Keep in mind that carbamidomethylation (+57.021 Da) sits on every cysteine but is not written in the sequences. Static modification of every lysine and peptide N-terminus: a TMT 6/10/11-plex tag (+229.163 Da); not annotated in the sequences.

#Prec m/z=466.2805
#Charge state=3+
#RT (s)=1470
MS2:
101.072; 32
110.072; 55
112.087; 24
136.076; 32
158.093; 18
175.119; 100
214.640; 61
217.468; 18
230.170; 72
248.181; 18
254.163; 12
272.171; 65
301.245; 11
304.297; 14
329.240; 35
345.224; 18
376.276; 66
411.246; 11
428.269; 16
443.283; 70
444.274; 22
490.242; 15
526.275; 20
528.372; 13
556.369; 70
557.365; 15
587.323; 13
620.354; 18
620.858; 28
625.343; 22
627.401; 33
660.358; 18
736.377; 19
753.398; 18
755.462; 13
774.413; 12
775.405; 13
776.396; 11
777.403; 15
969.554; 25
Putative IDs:
1) VNLAQVDRPR 99%
PTMs: only the fixed ones; Elemental formula: C57[13C]4H106N19[15N]O17; Monoisotopic mass: 1395.8149 Da; Explained intensity: 64%; Cleavages seen: 8 of 9; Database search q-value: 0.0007; Neutral mass: 1395.820 Da
Fragment ions: 101.072 = Q immonium | 112.087 = R-NH3 immonium | 158.093 = y1-NH3 | 175.119 = y1 | 214.640 = y3^2+ | 230.170 = whole tag | 254.163 = y2-H2O | 272.171 = y2 | 301.245 = a1 | 329.240 = b1 | 411.246 = y3-NH3 | 428.269 = y3 | 443.283 = b2 | 526.275 = y4-NH3 | 528.372 = a3 | 556.369 = b3 | 625.343 = y5-NH3 | 627.401 = b4 | 753.398 = y6-NH3 | 755.462 = b5 | 969.554 = b7

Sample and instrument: Organism: Rattus norvegicus. Conditions of this sample: material: adenohypophysis; multiplexed conditions: negative control and GnRH (gonadorelin) treated. Digestion: trypsin. Acquired on Q Exactive HF with HCD.